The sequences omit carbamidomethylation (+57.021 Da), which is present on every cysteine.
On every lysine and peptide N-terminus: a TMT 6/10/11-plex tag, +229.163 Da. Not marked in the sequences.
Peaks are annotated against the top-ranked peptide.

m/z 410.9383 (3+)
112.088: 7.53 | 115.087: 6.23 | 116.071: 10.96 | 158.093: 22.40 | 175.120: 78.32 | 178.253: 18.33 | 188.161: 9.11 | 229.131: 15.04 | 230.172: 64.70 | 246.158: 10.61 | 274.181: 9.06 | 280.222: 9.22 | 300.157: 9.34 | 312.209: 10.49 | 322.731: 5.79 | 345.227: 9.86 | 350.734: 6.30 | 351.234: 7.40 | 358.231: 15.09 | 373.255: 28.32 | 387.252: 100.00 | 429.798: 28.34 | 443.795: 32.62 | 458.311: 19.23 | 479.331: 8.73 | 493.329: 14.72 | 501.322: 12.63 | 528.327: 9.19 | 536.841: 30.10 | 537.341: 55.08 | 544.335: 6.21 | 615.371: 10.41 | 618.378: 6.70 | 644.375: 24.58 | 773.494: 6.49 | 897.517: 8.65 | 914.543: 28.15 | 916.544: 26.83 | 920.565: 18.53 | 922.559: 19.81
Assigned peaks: 175.120 (y1), 246.158 (y2), 345.227 (y3), 458.311 (y4), 644.375 (y6), 322.731 (b2++), 773.494 (b3), 387.252 (b3++), 443.795 (b4++), 493.329 (b5++), 158.093 (y1-NH3), 229.131 (y2-NH3), 300.157 (GEI internal), 112.088 (Imm-R-NH3), 230.172 (tag ion)
Matches:
1. KGEIVAR - 99%
Molecular formula: C49[13C]8H101N13[15N]2O14; Matched intensity: 51%; Cleavages seen: 6 of 6; Species: Desulfitobacterium hafniense; Measured neutral mass: 1229.793 Da; Residues the ladder does not order: none

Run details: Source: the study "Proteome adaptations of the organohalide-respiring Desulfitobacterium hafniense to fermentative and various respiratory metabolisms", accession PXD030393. The material is from Desulfitobacterium hafniense DCB-2. Conditions of this sample: strain: DCB-2; material: cells; extract: OFF-Gel peptide fraction; fraction: 12. Enzymatic digestion was performed using trypsin. The peptide ions were fragmented by HCD; the mass spectrometer was Orbitrap Fusion Lumos.